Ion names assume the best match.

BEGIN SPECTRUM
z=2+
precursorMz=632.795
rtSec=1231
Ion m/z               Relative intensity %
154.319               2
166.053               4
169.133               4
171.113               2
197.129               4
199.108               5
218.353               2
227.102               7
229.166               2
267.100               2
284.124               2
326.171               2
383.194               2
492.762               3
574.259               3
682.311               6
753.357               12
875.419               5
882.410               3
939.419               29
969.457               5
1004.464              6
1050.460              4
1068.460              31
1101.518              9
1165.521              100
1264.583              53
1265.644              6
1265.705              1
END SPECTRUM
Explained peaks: y1 = 166.053, a2 = 169.133, b2 = 197.129, int(PE-CO) = 199.108, int(PE) = 227.102, y2 = 267.100, int(PEG) = 284.124, b3 = 326.171, b4 = 383.194, y11-H2O++ = 574.259, y6 = 682.311, y7 = 753.357, y9-CH4SO = 875.419, y8 = 882.410, y9 = 939.419, y10-CH4SO = 1004.464, y10-H2O = 1050.460, y10 = 1068.460, y11-CH4SO = 1101.518, y11 = 1165.521, parent = 1264.583
Match: VPEGEAARTSTM(+15.99) - 0.90
PTMs: oxidation on M12
Bond coverage: 8 of 11
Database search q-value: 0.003
Protein match: ETS-related transcription factor Elf-1 (ELF1, P32519)
Location: 395-406
Order taken from the database: A7-S10

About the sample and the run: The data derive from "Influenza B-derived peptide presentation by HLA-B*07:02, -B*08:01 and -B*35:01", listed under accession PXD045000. Organism of origin: Homo sapiens. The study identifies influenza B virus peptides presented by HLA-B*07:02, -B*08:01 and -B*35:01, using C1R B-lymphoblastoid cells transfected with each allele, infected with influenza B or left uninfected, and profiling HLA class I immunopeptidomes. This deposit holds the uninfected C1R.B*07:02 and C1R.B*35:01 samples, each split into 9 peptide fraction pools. Experimental condition: strain: C1R.B*35:01; material: B-lymphoblastoid cells; genotype: transfected with HLA-B*35:01; treatment: uninfected; extract: HLA class I peptides immunopurified with W6/32 antibody; fraction: pool 6. Sample preparation did not include digestion with a protease. Mass spectrometer: Q Exactive.